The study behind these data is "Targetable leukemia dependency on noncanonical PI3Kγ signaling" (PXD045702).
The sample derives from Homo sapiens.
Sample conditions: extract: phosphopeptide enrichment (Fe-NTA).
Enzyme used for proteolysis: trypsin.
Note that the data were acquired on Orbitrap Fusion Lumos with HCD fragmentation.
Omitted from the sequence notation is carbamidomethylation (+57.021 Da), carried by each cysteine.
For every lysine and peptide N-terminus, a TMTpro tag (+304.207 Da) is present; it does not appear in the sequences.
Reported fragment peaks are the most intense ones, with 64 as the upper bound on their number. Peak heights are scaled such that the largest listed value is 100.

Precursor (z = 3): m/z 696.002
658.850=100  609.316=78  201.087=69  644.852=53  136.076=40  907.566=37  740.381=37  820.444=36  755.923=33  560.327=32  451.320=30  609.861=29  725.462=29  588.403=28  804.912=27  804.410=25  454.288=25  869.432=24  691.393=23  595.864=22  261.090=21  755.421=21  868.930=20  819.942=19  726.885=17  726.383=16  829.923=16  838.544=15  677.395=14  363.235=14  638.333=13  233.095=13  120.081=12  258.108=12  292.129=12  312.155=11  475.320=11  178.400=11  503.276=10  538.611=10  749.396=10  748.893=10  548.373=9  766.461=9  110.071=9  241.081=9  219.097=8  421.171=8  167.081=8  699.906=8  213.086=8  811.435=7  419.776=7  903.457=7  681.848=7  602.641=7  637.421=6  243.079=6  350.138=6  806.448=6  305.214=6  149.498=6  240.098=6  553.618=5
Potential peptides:
- GILHLS(+79.97)PDVYQEMEA [99%]
Chemical formula: C83[13C]7H142N19[15N]2O31PS
Calculated mass: 2084.9814 Da
Matched intensity: 74%
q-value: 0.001
From protein: Double-stranded RNA-binding protein Staufen homolog 2 (STAU2, Q9NUL3)
Protein positions: 411-425
Species: Homo sapiens
Observed mass: 2084.984 Da
Termini: one end was not made by the enzyme
Order not shown by the fragments: G1-I2, P7-D8, E14-A15
Assigned peaks: 110.071 is H immonium; 136.076 is Y immonium; 201.087 is y2-H2O; 213.086 is internal-PD; 219.097 is y2; 233.095 is internal-EM-CO; 240.098 is internal-QE-H2O; 243.079 is internal-EM-H2O; 258.108 is internal-QE; 261.090 is internal-EM; 292.129 is internal-YQ; 305.214 is tag ion; 312.155 is internal-PDV; 350.138 is y3; 363.235 is b4²⁺; 419.776 is b5²⁺; 421.171 is internal-YQE; 454.288 is b6-H3PO4²⁺; 475.320 is b2; 503.276 is b6²⁺; 560.327 is b8-H3PO4²⁺; 588.403 is b3; 609.316 is b8²⁺; 609.861 is b9-H3PO4²⁺; 658.850 is b9²⁺; 691.393 is b10-H3PO4²⁺; 725.462 is b4; 740.381 is b10²⁺; 755.421 is b11-H3PO4²⁺; 755.923 is b11-H3PO4²⁺ 13C; 804.410 is b11²⁺; 804.912 is b11²⁺ 13C; 819.942 is b12-H3PO4²⁺; 820.444 is b12-H3PO4²⁺ 13C; 838.544 is b5; 868.930 is b12²⁺; 869.432 is b12²⁺ 13C; 907.566 is b6-H3PO4